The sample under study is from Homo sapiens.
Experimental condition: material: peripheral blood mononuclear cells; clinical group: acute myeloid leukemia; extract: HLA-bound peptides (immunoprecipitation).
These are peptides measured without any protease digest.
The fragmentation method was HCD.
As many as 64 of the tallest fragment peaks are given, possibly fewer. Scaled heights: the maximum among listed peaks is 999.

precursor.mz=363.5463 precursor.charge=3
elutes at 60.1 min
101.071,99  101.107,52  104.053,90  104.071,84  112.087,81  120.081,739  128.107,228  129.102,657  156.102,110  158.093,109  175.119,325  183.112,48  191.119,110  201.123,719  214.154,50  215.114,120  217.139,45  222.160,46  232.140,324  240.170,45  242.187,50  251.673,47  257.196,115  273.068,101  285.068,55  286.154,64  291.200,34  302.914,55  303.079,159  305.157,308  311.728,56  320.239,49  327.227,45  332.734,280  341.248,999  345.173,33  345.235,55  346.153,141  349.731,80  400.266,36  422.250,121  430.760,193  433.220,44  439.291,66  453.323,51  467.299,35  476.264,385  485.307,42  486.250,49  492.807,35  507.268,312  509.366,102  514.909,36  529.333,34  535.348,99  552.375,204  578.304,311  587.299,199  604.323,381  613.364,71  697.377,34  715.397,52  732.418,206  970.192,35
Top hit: DLKKQIMGR
Est. probability: 99%
Calculated monoisotopic mass: 1087.6172 Da; Precursor mass error: -0.1 ppm; Share of listed intensity explained: 38%; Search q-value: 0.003; Source protein: E3 ubiquitin-protein ligase RBBP6 (RBBP6, Q7Z6E9); Position in protein: 28-36; Protein's organism: Homo sapiens; Order not fixed by the main ion series: D1-L2, I6-M7
What each peak is: 101.071: imm(Q), 101.107: imm(K), 104.053: imm(M), 112.087: imm(R-NH3), 158.093: y1-NH3, 175.119: y1, 201.123: a2, 215.114: y2-NH3, 232.140: y2, 346.153: y3-NH3, 422.250: y7-NH3 2+, 430.760: y7 2+, 467.299: b4-H2O, 476.264: y4, 485.307: b4, 587.299: y5-NH3, 604.323: y5, 613.364: b5, 715.397: y6-NH3, 732.418: y6